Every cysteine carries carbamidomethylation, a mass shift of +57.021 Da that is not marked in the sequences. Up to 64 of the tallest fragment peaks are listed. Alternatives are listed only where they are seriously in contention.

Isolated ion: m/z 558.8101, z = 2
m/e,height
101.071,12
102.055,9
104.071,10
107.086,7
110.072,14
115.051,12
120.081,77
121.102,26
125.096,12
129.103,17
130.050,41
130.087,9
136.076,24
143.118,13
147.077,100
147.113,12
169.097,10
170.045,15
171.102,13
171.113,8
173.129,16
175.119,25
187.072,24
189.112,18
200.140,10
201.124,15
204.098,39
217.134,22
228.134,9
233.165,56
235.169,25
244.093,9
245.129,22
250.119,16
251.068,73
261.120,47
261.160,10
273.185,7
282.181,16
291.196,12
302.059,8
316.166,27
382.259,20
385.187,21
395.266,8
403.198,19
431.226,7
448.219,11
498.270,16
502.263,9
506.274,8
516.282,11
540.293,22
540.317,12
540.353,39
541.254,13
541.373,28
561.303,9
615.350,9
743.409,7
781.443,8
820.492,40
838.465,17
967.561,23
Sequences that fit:
#1 PFASIVAGIGGQ (prob. 0.99)
Molecular formula: C51H81N13O15
Matched intensity: 40%
Cleavages seen: 10 of 11
Measured neutral mass: 1115.606 Da
Peptide ends: one end was not made by the enzyme
Order not fixed by the main ion series: P1-F2
Fragment annotation: 101.071 = Imm-Q, 120.081 = Imm-F, 130.050 = y1-NH3, 147.077 = y1, 187.072 = y2-NH3, 204.098 = y2, 217.134 = a2, 228.134 = internal-VAG, 244.093 = y3-NH3, 245.129 = b2, 261.120 = y3, 316.166 = b3, 385.187 = b4-H2O, 403.198 = b4, 431.226 = y5, 498.270 = b5-H2O, 502.263 = y6, 516.282 = b5, 615.350 = b6, 743.409 = b8

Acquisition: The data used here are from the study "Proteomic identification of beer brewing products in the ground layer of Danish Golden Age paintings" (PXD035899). The sample: material: painting ground layer (canvas). Peptides were produced with trypsin as the protease. MS/MS on Q Exactive HF, fragmentation by HCD.